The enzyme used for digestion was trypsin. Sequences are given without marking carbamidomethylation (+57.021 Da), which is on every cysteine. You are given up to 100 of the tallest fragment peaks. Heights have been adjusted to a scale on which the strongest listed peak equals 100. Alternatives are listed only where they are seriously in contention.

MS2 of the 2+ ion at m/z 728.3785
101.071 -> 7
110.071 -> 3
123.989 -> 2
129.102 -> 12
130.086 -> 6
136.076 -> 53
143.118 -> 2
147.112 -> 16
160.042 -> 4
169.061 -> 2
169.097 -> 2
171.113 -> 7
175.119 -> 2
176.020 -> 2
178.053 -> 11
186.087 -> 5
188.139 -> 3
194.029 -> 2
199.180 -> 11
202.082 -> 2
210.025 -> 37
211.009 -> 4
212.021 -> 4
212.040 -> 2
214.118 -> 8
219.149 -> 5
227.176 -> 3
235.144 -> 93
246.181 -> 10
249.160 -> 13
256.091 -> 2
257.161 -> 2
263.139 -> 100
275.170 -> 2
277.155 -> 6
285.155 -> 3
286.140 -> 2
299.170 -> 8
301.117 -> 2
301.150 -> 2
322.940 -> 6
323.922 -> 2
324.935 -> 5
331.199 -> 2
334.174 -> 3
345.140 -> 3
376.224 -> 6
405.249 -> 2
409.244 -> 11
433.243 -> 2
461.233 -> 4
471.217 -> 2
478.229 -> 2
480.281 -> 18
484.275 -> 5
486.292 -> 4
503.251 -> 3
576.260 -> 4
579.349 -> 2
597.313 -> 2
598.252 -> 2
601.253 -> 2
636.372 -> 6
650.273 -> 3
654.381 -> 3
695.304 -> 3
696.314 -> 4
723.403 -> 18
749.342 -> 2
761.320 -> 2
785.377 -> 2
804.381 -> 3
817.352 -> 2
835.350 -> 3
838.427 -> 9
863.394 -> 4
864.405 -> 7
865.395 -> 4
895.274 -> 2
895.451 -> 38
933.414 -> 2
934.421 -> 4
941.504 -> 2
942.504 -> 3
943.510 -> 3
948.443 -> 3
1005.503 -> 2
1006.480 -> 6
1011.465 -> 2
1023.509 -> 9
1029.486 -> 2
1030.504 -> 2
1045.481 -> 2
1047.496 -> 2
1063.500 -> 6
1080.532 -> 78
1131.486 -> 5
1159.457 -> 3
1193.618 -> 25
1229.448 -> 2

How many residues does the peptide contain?
Residues: 14.

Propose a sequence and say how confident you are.
#1 VYIGQGDSGVAYVK, almost certain

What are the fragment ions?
[(147.112, "y1"), (246.181, "y2"), (409.244, "y3"), (480.281, "y4"), (579.349, "y5"), (636.372, "y6"), (723.403, "y7"), (838.427, "y8"), (895.451, "y9"), (1023.509, "y10"), (1080.532, "y11"), (1193.618, "y12"), (597.313, "y12++"), (263.139, "b2"), (376.224, "b3"), (433.243, "b4"), (129.102, "y1-H2O"), (130.086, "y1-NH3"), (1005.503, "y10-H2O"), (1006.480, "y10-NH3"), (503.251, "y10-H2O++"), (1063.500, "y11-NH3"), (235.144, "a2"), (405.249, "a4"), (143.118, "internal-IG-CO"), (171.113, "internal-IG"), (186.087, "internal-GQ"), (249.160, "internal-YI-CO"), (277.155, "internal-YI"), (299.170, "internal-IGQ"), (334.174, "internal-YIG"), (101.071, "Q immonium"), (136.076, "Y immonium")]

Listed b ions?
b2, b3 and b4.